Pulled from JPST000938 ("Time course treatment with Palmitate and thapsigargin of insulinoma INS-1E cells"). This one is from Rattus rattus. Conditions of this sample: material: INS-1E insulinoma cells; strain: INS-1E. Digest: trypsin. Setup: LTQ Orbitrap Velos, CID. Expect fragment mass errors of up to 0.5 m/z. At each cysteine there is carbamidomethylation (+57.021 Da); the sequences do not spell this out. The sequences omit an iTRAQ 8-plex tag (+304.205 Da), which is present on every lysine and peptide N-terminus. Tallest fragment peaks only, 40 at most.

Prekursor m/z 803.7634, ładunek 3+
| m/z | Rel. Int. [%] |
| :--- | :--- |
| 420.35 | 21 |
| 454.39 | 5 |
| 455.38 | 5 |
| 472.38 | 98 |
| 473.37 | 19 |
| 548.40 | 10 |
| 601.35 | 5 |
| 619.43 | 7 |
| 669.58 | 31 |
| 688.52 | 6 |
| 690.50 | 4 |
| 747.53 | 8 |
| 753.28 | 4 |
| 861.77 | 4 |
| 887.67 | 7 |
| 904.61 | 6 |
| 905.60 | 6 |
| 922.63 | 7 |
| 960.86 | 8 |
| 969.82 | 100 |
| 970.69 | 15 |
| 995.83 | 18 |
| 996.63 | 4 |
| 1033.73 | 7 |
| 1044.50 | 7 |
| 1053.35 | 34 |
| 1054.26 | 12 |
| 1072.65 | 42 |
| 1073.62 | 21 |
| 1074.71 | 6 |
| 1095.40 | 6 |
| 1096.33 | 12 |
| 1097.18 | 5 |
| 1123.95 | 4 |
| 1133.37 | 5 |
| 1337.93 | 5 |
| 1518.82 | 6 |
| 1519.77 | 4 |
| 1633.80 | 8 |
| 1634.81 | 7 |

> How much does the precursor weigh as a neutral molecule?
2408.268 Da, found by subtracting 1.00728 from the m/z and multiplying the difference by 3.

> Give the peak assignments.
b1 = 420.35; y4-H2O = 454.39; y4 = 472.38; y4+i = 473.37; b3 = 548.40; b4-H2O = 601.35; b4 = 619.43; b8²⁺ = 669.58; y6 = 688.52; b5 = 747.53; b12²⁺ = 861.77; y8 = 904.61; b7 = 905.60; y15-H2O²⁺ = 922.63; b14²⁺ = 969.82; y17²⁺ = 995.83; y10 = 1072.65; y10+i = 1073.62; b8 = 1337.93

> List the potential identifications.
DGAAQSAKPASETDPLSR
Match confidence: 99%
Runners-up: none close

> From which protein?
E3 ubiquitin-protein ligase RNF114 (Rnf114, Q6J2U6, Rattus norvegicus), residues 10 to 27.

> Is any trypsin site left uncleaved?
No.

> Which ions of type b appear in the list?
b1, b3, b4, b5, b7, b8, b12 and b14.

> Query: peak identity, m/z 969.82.
Assignment for m/z 969.82: b14²⁺, i.e. the first 14 residues (DGAAQSAKPASETD), charge 2+.